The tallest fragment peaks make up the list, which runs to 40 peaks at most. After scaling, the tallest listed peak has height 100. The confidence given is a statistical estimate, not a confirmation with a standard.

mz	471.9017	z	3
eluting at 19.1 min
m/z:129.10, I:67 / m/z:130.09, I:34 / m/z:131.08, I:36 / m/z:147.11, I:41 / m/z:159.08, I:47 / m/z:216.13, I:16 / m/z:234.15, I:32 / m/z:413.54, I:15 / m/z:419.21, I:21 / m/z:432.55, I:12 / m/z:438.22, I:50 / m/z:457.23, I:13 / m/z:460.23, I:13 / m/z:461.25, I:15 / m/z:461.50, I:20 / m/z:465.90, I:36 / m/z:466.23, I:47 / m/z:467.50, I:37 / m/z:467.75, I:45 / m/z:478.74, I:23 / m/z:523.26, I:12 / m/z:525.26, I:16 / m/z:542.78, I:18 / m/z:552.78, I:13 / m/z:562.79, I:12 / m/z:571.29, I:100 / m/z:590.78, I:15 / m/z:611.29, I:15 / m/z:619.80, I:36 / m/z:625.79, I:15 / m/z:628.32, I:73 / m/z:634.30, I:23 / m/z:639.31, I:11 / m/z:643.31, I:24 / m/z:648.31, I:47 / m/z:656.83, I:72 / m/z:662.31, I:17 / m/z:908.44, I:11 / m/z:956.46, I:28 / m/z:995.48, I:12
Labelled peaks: y1-H2O at 129.10; y1-NH3 at 130.09; a2 at 131.08; y1 at 147.11; b2 at 159.08; y2-H2O at 216.13; y2 at 234.15; y11 3+ at 419.21; y12 3+ at 438.22; precursor-H2O 3+ at 465.90; y4 at 466.23; y8 2+ at 478.74; y5 at 523.26; b10 2+ at 525.26; y9 2+ at 542.78; y10-NH3 2+ at 562.79; y10 2+ at 571.29; b11 2+ at 590.78; y11-NH3 2+ at 619.80; b12-NH3 2+ at 625.79; y11 2+ at 628.32; b12 2+ at 634.30; y12-NH3 2+ at 648.31; y12 2+ at 656.83; y8 at 956.46
Top candidate: TGNGKNYRGTMSK
ID confidence: very strong, 99%
PTMs: none
Molecular formula: C57H96N20O20S
Calculated mass: 1412.6830 Da
Mass error: +0.2 ppm
Share of listed intensity explained: 77%
Cleavages seen: 10 of 12
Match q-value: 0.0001
From protein: Plasminogen (PLG, P12545)
Position in protein: 105-117
Precursor neutral mass: 1412.683 Da
Order not shown by the fragments: N6-R8

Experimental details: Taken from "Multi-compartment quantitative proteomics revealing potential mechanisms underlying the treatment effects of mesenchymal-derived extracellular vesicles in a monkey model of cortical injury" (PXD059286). Taxonomy: Macaca mulatta. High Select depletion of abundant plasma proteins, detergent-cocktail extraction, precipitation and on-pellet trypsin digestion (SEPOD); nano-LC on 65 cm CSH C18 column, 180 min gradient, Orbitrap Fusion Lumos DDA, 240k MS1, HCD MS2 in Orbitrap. The sample: material: depleted plasma; health: cortical injury of primary motor cortex; time: 14 days after injury (before second infusion). Protease for the digest: trypsin. Spectra were recorded on Orbitrap Fusion Lumos using HCD fragmentation.